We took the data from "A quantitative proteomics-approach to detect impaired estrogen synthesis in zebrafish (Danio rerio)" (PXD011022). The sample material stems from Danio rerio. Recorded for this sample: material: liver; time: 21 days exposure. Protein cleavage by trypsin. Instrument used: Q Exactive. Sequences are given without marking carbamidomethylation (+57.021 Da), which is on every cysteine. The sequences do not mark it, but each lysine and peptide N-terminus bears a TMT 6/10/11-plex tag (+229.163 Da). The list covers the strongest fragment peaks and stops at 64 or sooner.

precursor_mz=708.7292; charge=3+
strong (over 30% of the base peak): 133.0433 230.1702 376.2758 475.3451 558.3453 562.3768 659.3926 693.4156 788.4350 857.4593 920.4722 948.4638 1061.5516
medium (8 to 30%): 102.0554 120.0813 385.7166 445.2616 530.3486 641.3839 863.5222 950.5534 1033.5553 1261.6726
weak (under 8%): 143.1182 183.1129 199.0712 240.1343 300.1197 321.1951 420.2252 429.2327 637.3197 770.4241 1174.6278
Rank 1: GTGLTECILSGIMSVK
Chance of being right: 0.99
Mods: only the fixed ones
Monoisotopic mass: 2123.1736 Da
Intensity explained: 85%
Bonds covered: 12 of 15
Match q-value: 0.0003
Protein: Rab GDP dissociation inhibitor (gdi2, Q7ZVL9)
Residues: 11-26
Measured neutral mass: 2123.166 Da
Identified fragments:
376.2758 y_1+
475.3451 y_2+
562.3768 y_3+
693.4156 y_4+
863.5222 y_6+
950.5534 y_7+
445.2616 b_3+
558.3453 b_4+
659.3926 b_5+
788.4350 b_6+
948.4638 b_7+
1061.5516 b_8+
1174.6278 b_9+
1261.6726 b_10+
641.3839 b_5-H2O+
770.4241 b_6-H2O+
530.3486 a_4+
920.4722 a_7+
1033.5553 a_8+
102.0554 imm(E)
133.0433 imm(C(cam))
230.1702 tag ion